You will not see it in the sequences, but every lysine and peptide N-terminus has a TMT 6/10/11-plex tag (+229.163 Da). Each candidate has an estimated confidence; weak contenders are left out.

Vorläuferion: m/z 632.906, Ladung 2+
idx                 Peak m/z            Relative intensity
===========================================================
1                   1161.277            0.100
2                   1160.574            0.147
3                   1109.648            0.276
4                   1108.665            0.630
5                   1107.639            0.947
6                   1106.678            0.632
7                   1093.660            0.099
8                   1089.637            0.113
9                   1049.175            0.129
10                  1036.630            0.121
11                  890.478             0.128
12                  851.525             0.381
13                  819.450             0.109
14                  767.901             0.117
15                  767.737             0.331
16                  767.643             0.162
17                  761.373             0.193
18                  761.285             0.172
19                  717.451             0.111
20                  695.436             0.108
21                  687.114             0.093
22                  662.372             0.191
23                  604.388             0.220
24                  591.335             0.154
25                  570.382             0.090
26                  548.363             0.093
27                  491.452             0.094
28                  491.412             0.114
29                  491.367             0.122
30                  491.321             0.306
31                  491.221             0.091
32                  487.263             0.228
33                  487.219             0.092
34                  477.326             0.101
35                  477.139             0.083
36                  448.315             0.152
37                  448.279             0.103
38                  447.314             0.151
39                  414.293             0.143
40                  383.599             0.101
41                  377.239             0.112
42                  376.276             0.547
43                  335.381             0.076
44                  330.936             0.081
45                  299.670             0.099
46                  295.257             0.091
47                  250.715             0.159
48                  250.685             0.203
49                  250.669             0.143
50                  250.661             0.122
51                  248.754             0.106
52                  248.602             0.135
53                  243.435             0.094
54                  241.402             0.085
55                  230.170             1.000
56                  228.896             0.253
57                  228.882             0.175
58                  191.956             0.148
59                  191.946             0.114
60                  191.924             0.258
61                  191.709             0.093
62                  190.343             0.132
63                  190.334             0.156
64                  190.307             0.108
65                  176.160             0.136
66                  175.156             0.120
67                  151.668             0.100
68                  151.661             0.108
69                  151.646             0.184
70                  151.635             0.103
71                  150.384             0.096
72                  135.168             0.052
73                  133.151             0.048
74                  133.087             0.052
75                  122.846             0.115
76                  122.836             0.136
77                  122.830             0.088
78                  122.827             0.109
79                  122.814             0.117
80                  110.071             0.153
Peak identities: 376.276 y1 +K; 447.314 y2 +A; 548.363 y3 +T; 695.436 y4 +F; 851.525 y6 +GV; 414.293 b2 +IA; 570.382 b4 +GV; 717.451 b5 +F; 230.170 cleaved tag
Candidate: IAGVFTAK - 0.90
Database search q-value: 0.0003 | Neutral mass: 1263.797 Da | Residues whose order the peaks leave open: I1-A2, G3-V4

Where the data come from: The biological material was derived from Lacticaseibacillus rhamnosus. Peptides were generated by digestion with trypsin. For these spectra the fragmentation method was HCD.